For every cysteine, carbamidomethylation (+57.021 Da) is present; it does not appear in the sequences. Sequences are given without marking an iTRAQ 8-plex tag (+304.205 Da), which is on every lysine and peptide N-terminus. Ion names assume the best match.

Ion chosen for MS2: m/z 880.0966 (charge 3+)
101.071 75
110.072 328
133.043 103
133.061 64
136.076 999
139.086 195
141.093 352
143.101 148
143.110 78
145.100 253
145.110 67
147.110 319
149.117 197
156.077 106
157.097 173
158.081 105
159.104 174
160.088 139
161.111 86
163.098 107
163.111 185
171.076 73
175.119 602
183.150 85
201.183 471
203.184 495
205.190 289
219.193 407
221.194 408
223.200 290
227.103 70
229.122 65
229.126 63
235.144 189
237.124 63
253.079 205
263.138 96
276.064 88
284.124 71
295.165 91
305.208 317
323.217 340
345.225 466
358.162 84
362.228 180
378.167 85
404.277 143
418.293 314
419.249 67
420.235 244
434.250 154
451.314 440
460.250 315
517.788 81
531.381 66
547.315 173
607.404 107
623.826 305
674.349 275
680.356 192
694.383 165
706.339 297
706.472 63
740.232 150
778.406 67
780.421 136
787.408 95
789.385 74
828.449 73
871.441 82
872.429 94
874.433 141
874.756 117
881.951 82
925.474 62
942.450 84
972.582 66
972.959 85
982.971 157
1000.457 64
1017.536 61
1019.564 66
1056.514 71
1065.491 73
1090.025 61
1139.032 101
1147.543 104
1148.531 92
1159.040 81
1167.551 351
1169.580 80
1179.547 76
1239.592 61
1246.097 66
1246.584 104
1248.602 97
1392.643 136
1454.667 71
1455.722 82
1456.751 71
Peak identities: 175.119 [y1 +R] | 345.225 [y3 +VA] | 460.250 [y4 +D] | 674.349 [y6 +VD] | 789.385 [y7 +D] | 1065.491 [y9 +FE] | 1179.547 [y10 +N] | 1392.643 [y12 +NV] | 972.959 [y17++] | 1139.032 [y20++ +GQF] | 362.228 [b1 +G] | 419.249 [b2 +G] | 547.315 [b3 +Q] | 694.383 [b4 +F] | 517.788 [b7++ +PSR] | 623.826 [b9++ +PD] | 787.408 [b12++ +NVN] | 925.474 [b14++ +FE] | 982.971 [b15++ +D] | 1090.025 [b17++ +VD] | 1147.543 [b18++ +D] | 229.126 [y2-NH3] | 1017.536 [b7-NH3] | 778.406 [b12-H2O++] | 874.433 [p-NH3+++] | 101.071 [imm. Q]
Call: GGQFPSRPDNVNFEDVDDVAR
P(correct): 99%
Molecular formula: C106[13C]7H172N33[15N]O39 | Calculated mass: 2637.2726 Da | Explained intensity: 24% | Bond coverage: 13 of 20 | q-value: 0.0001 | Precursor neutral mass: 2637.268 Da | Cleavage: one end was not made by the enzyme | Residues whose order the peaks leave open: P5-R7, P8-D9, N10-V11, F13-E14, V16-D17, V19-A20

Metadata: Source species: Penaeus vannamei. Experimental condition: material: hepatopancreas; treatment: white spot syndrome virus infection; time: 12 h post infection. The proteins were cleaved with trypsin. The spectra were recorded on Q Exactive HF.